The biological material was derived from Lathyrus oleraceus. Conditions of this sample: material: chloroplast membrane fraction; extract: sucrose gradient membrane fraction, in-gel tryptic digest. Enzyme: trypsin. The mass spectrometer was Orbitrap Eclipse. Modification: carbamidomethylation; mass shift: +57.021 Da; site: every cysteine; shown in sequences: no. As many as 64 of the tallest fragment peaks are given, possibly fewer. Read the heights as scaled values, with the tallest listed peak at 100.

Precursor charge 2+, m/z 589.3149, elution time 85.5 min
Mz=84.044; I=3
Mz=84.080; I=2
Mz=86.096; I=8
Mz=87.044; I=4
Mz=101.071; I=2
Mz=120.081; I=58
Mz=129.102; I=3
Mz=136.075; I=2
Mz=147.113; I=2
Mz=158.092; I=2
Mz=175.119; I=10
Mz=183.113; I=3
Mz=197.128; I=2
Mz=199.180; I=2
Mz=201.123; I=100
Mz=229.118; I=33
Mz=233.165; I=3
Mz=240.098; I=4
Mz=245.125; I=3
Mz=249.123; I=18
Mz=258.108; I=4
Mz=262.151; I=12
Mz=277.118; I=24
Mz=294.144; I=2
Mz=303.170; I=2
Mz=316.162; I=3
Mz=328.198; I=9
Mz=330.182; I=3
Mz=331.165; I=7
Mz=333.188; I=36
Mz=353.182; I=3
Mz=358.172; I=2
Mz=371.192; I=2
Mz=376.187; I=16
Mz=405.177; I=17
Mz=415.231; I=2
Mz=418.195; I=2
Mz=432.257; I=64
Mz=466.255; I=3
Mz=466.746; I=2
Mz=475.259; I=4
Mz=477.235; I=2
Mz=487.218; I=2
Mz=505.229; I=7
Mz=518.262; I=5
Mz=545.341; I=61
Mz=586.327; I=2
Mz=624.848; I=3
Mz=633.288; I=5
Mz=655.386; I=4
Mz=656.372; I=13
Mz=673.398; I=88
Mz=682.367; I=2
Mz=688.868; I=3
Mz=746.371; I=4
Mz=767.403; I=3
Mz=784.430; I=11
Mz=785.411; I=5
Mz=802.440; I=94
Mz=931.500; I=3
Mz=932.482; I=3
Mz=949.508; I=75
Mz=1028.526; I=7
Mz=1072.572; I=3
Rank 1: DLFEQIVASR
Certainty: almost certain
Modified residues: none
Theoretical neutral mass: 1176.6139 Da
Precursor error: +1.2 ppm
Explained intensity: 93%
Observed mass: 1176.615 Da
Order not shown by the fragments: D1-L2
Peak labels: Imm-E-H2O = 84.044, Imm-L/I = 86.096, Imm-Q = 101.071, Imm-F = 120.081, y(1)-NH3 = 158.092, y(1) = 175.119, a(2) = 201.123, b(2) = 229.118, int EQ-H2O = 240.098, y(2)-NH3 = 245.125, int FE-CO = 249.123, int EQ = 258.108, y(2) = 262.151, int FE = 277.118, y(3)-NH3 = 316.162, y(6)-H2O 2+ = 328.198, y(3) = 333.188, int EQI-H2O = 353.182, int EQI = 371.192, b(3) = 376.187, int FEQ = 405.177, y(4)-NH3 = 415.231, y(4) = 432.257, y(8)-H2O 2+ = 466.255, y(8)-NH3 2+ = 466.746, y(8) 2+ = 475.259, a(4) = 477.235, b(4)-H2O = 487.218, b(4) = 505.229, int LFEQ = 518.262, y(5) = 545.341, b(5) = 633.288, y(6)-H2O = 655.386, y(6)-NH3 = 656.372, y(6) = 673.398, b(6) = 746.371, y(7)-H2O = 784.430, y(7)-NH3 = 785.411, y(7) = 802.440, y(8)-H2O = 931.500, y(8)-NH3 = 932.482, y(8) = 949.508